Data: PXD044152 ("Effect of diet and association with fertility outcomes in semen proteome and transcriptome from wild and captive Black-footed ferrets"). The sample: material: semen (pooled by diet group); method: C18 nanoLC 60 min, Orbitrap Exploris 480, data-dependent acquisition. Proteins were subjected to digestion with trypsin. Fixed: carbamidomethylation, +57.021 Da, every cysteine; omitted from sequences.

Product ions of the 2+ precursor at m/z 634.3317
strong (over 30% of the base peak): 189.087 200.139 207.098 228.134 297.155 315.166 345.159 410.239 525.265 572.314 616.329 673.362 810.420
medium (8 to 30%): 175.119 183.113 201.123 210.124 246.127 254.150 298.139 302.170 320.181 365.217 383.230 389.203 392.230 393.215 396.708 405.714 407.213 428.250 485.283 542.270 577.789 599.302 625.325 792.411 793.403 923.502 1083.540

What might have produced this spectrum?
1) LACIHTSPVNR - very high

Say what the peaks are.
y_1 = 175.119; y_4 = 485.283; y_5 = 572.314; y_6 = 673.362; y_7 = 810.420; y_7²⁺ = 405.714; y_8 = 923.502; y_9 = 1083.540; y_9²⁺ = 542.270; y_10²⁺ = 577.789; b_3 = 345.159; y_7-H2O = 792.411; y_7-H2O²⁺ = 396.708; precursor-H2O²⁺ = 625.325; internal TS = 189.087

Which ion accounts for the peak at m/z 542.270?
m/z 542.270 corresponds to y_9²⁺, i.e. the last 9 residues (CIHTSPVNR), charge 2+.

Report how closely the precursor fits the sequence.
The calculated value is m/z 634.3324, and the resulting error is -1.1 ppm.

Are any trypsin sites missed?
The peptide contains none.

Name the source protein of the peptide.
Sperm acrosome membrane-associated protein 1 (SPACA1, A0A8U0N595, Mustela putorius), residues 182 to 192.